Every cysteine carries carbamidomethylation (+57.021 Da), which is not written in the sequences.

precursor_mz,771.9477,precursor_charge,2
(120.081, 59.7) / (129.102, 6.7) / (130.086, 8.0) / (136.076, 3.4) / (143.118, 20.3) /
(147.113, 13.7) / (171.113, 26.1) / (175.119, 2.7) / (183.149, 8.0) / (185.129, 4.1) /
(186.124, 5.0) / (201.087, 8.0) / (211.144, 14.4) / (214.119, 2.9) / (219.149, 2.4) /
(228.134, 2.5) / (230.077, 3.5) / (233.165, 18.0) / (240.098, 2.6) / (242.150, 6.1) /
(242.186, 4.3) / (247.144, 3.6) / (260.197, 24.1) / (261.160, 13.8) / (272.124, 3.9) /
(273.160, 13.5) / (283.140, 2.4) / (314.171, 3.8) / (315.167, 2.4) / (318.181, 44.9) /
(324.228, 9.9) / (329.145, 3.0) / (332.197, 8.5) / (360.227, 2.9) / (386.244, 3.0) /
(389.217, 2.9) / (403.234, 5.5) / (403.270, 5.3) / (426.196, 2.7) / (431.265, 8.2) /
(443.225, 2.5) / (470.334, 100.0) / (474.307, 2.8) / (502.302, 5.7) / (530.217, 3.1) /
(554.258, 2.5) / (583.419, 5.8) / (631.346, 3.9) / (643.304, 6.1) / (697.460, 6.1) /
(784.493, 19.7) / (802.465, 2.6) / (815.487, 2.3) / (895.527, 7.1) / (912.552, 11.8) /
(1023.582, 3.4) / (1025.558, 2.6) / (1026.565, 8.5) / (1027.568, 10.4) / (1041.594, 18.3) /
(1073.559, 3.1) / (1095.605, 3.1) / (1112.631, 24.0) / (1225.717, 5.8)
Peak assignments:
* 120.08 = imm F
* 129.10 = y1-H2O+
* 130.09 = y1-NH3+
* 143.12 = a2+
* 147.11 = y1+
* 171.11 = b2+
* 183.15 = int IP-CO
* 185.13 = int LA
* 201.09 = int AE
* 211.14 = int IP
* 219.15 = int VF-CO
* 228.13 = int NI
* 233.17 = int FL-CO
* 242.19 = y2-H2O+
* 247.14 = int VF
* 260.20 = y2+
* 261.16 = int FL
* 314.17 = int LAE
* 315.17 = int SNI
* 318.18 = b3+
* 324.23 = int IPI
* 329.15 = int AEQ
* 332.20 = int FLA
* 360.23 = int VFL
* 403.27 = a4+
* 431.27 = b4+
* 443.23 = int QSNI
* 470.33 = y4+
* 474.31 = a5+
* 502.30 = b5+
* 583.42 = y5+
* 631.35 = b6+
* 697.46 = y6+
* 784.49 = y7+
* 895.53 = y8-NH3+
* 912.55 = y8+
* 1023.58 = y9-H2O+
* 1041.59 = y9+
* 1073.56 = b10+
* 1095.61 = y10-NH3+
* 1112.63 = y10+
* 1225.72 = y11+
Peptide: AVFLAEQSNIPILK - 99%
Modified residues: none; Elemental formula: C72H119N17O20; Calculated monoisotopic mass: 1541.8817 Da; Matched intensity: 85%; Cleavages seen: 11 of 13; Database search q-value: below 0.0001; Measured neutral mass: 1541.881 Da

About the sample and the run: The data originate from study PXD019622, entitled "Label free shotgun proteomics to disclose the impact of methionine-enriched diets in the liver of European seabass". The sample comes from Dicentrarchus labrax. Sample details: material: liver; time: 85 days of feeding. The proteins were cleaved with trypsin. Which instrument? Q Exactive.